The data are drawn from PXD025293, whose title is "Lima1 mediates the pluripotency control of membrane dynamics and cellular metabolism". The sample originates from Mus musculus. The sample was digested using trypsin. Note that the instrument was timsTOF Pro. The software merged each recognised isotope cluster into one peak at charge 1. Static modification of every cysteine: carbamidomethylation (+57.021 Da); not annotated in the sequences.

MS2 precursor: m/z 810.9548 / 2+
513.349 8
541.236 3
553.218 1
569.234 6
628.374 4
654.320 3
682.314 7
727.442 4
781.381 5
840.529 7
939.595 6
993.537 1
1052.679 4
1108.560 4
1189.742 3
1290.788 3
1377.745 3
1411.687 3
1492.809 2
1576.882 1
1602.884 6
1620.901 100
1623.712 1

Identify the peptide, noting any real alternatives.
{"GGTDTHLVLVDLRPK": "secure"}

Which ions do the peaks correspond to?
513.35 y4 | 541.24 a6 | 569.23 b6 | 628.37 y5 | 654.32 a7 | 682.31 b7 | 727.44 y6 | 781.38 b8 | 840.53 y7 | 939.60 y8 | 993.54 b10 | 1052.68 y9 | 1108.56 b11 | 1189.74 y10 | 1290.79 y11 | 1377.75 b13 | 1620.90 parent

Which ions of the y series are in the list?
y4, y5, y6, y7, y8, y9, y10 and y11.

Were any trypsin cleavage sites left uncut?
It has none.

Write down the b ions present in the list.
b6, b7, b8, b10, b11 and b13.

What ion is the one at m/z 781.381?
Ion: b8. m/z: 781.381. Corresponds to the first 8 residues (GGTDTHLV), charge 1+.